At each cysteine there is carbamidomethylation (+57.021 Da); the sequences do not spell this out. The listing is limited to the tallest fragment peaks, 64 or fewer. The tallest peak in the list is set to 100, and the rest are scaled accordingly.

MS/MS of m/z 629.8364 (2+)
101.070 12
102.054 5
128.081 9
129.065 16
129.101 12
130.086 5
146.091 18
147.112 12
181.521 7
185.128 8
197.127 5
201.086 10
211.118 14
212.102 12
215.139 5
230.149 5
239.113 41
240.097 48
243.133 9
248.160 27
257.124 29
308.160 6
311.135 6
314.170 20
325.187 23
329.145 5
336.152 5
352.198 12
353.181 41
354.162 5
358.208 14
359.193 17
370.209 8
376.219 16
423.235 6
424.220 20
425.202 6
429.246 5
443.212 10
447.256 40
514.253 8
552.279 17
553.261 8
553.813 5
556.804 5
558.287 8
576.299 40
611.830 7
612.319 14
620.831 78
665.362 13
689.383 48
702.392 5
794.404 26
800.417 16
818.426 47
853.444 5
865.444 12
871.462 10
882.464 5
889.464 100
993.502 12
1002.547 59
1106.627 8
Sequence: QQIAEIEAQTK 0.99
PTMs: none; Molecular formula: C53H91N15O20; Theoretical neutral mass: 1257.6565 Da; Error: +1.4 ppm; Bonds covered: 9 of 10; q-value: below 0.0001; Source protein: Pre-mRNA processing splicing factor PRP8 (PRP8, A0A125YYU2); Neutral mass: 1257.658 Da; Stretches of unproven order: none
Peak identities:
101.070,a1
102.054,immonium E
129.101,y1-H2O
130.086,y1-NH3
147.112,y1
185.128,IA internal
201.086,AE internal
215.139,EI-CO internal
230.149,y2-H2O
239.113,b2-H2O
240.097,b2-NH3
243.133,EI internal
248.160,y2
257.124,b2
311.135,EAQ-H2O internal
314.170,IAE internal
329.145,EAQ internal
352.198,b3-H2O
353.181,b3-NH3
358.208,y3-H2O
359.193,y3-NH3
370.209,b3
376.219,y3
423.235,b4-H2O
424.220,b4-NH3
429.246,y4-H2O
443.212,AEIE internal
447.256,y4
552.279,b5-H2O
553.261,b5-NH3
556.804,y10-H2O++
558.287,y5-H2O
576.299,y5
620.831,prec-H2O++
665.362,b6-H2O
689.383,y6
794.404,b7-H2O
800.417,y7-H2O
818.426,y7
865.444,b8-H2O
889.464,y8
993.502,b9-H2O
1002.547,y9

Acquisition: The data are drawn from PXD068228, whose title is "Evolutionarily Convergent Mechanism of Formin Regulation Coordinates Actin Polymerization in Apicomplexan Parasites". Source organism: Toxoplasma gondii ME49. The digesting enzyme was trypsin. The spectra were recorded on Orbitrap Eclipse.